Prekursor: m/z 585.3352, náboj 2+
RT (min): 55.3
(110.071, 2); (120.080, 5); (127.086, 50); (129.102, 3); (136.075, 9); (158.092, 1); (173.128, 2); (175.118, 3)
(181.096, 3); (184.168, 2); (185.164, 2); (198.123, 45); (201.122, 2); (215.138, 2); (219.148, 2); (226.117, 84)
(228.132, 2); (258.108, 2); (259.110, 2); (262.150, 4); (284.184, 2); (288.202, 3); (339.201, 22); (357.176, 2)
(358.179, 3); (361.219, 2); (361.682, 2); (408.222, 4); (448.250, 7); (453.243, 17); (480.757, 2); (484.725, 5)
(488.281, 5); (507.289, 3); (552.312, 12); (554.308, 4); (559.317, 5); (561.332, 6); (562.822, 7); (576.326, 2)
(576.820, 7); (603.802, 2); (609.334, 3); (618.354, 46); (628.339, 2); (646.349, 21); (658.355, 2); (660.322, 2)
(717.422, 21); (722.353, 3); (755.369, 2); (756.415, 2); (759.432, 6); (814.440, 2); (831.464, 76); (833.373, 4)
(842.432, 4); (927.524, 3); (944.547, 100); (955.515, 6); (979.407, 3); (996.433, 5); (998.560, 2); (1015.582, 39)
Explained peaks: no ion series assigned
Match: unidentified

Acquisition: The sample derives from Homo sapiens. The digest was prepared with trypsin. The instrument in this experiment was Orbitrap Fusion Lumos; ions were fragmented by HCD.